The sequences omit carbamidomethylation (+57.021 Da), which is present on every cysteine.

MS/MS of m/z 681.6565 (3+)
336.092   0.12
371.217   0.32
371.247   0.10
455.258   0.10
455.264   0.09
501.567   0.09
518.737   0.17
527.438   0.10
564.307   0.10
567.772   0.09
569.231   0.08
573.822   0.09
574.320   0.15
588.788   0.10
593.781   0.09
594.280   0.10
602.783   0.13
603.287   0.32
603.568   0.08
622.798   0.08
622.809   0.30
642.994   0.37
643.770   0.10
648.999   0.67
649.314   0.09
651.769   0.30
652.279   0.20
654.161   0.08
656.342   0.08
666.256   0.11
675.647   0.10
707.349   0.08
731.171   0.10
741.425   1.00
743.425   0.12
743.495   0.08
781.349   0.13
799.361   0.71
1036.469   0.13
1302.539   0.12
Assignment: EESREPAPAS[Phospho]PAPAGVEIR 60%
Assignments:
336.092   0.12 none
371.217   0.32 y7++
371.247   0.10 none
455.258   0.10 none
455.264   0.09 y9++
501.567   0.09 none
518.737   0.17 b10-H3PO4++
527.438   0.10 none
564.307   0.10 none
567.772   0.09 none
569.231   0.08 none
573.822   0.09 y12-H3PO4++
574.320   0.15 none
588.788   0.10 none
593.781   0.09 none
594.280   0.10 none
602.783   0.13 b12-H3PO4++
603.287   0.32 none
603.568   0.08 none
622.798   0.08 none
622.809   0.30 y12++
642.994   0.37 none
643.770   0.10 none
648.999   0.67 precursor-H3PO4+++
649.314   0.09 y13-H2O++
651.769   0.30 b12++
652.279   0.20 none
654.161   0.08 none
656.342   0.08 none
666.256   0.11 none
675.647   0.10 precursor-H2O+++
707.349   0.08 none
731.171   0.10 none
741.425   1.00 y7+
743.425   0.12 none
743.495   0.08 none
781.349   0.13 b7-H2O+
799.361   0.71 b7+
1036.469   0.13 b10-H3PO4+
1302.539   0.12 b12+

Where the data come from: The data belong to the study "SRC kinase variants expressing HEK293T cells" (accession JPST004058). The sample derives from Homo sapiens. Sample conditions: strain: HEK293T; material: cell lysate; extract: TiO2 phosphopeptide enrichment. The sample was digested using trypsin.